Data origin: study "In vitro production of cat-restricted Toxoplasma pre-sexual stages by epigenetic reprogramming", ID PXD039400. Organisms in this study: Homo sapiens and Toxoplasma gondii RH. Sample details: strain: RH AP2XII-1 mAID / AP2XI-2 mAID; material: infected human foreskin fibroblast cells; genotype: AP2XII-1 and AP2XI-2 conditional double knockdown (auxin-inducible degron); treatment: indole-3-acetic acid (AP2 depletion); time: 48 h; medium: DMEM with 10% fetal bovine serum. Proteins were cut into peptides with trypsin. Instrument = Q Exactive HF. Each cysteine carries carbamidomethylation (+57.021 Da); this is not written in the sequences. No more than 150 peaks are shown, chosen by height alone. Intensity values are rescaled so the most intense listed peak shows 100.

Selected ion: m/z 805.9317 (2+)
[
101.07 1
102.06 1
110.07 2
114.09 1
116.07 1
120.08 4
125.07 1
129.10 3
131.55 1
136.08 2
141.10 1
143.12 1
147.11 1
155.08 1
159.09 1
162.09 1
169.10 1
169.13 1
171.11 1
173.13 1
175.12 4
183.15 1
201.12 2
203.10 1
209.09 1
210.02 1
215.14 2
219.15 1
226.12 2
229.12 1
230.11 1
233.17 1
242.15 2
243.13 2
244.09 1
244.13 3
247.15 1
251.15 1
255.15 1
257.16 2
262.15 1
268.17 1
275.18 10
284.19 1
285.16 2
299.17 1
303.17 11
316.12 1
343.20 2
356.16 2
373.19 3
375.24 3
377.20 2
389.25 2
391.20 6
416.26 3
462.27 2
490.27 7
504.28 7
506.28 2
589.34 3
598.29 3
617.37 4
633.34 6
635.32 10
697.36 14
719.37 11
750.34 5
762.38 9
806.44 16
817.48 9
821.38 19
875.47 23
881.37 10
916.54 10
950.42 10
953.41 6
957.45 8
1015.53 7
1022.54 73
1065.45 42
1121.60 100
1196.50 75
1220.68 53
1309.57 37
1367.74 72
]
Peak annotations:
y1 +R	175.12
y5	633.34
y6 +E	762.38
y7 +L	875.47
y8 +F	1022.54
y9 +V	1121.60
y10 +V	1220.68
y11 +F	1367.74
b2 +DK	244.13
b3 +F	391.20
b4 +V	490.27
b5 +V	589.34
y2-NH3	257.16
b2-H2O	226.12
b3-H2O	373.19
b6-NH3	719.37
a4	462.27
int. EV-CO	201.12
int. LE-CO	215.14
int. FV-CO	219.15
int. EV	229.12
int. LE	243.13
int. FV	247.15
int. KFV	375.24
E immonium	102.06
F immonium	120.08
Rank 1: DKFVVFLEEVMVR [high]
Theoretical neutral mass: 1609.8538 Da; Cleavages seen: 8 of 12; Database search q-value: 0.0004